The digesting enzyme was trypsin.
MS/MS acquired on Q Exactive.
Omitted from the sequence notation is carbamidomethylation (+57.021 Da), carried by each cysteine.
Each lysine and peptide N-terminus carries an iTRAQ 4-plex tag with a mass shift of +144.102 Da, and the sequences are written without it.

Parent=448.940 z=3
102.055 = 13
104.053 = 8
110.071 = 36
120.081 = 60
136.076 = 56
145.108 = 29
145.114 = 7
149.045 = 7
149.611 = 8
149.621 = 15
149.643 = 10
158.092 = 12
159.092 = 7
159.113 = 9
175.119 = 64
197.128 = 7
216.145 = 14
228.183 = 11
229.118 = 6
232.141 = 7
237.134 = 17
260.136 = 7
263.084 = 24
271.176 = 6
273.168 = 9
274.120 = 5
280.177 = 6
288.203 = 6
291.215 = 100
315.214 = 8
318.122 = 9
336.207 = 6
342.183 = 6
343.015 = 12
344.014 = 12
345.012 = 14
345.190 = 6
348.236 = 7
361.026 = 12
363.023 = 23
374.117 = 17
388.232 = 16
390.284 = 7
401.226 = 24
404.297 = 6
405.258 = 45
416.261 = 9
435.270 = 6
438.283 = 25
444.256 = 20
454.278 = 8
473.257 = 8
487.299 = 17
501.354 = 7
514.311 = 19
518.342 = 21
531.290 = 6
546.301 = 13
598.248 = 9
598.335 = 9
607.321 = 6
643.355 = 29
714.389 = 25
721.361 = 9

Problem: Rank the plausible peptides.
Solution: QQLEALLNK, 99%

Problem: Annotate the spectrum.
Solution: 291.215 -> y(1); 405.258 -> y(2); 518.342 -> y(3); 416.261 -> y(6)++; 273.168 -> b(1); 401.226 -> b(2); 514.311 -> b(3); 643.355 -> b(4); 714.389 -> b(5); 388.232 -> y(2)-NH3; 102.055 -> imm E; 145.108 -> intact tag

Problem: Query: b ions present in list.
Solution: b1, b2, b3, b4 and b5.

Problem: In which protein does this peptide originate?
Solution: N-alpha-acetyltransferase 38, NatC auxiliary subunit (Naa38, Q9D2U5), residues 43 to 51.

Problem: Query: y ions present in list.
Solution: y1, y2, y3 and y6.